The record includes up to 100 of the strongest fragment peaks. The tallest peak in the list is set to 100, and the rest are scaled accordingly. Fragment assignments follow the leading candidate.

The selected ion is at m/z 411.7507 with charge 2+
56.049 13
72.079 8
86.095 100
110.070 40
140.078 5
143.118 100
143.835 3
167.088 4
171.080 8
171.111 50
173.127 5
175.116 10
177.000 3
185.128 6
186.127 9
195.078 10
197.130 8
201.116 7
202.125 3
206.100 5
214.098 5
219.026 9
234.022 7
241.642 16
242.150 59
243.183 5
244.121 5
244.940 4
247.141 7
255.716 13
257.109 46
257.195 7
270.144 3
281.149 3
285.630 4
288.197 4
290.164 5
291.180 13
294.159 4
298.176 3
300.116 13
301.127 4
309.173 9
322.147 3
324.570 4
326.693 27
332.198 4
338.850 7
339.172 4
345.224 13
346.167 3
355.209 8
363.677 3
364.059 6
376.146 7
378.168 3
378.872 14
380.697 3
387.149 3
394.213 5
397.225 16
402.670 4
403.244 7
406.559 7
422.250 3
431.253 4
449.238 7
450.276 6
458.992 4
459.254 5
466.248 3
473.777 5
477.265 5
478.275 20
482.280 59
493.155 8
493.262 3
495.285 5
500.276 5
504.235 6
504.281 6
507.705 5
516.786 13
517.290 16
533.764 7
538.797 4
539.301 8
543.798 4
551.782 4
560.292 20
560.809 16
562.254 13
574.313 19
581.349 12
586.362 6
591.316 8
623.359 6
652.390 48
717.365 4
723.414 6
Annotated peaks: none
Candidate: not identified

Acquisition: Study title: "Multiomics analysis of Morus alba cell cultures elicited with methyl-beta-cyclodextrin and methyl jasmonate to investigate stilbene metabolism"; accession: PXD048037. Sample origin: Morus alba. Lyophilized cells washed, phenol protein extraction, methanol/ammonium acetate precipitation, trypsin digestion, C18 cleanup; Agilent 1290 UHPLC with AdvanceBio Peptide mapping column, 3-40% ACN gradient, 6550 iFunnel Q-TOF, Auto MS/MS top 20, label-free. Digestion enzyme: trypsin. Instrument used: 6550 iFunnel Q-TOF LC/MS. Fragmentation used: CID.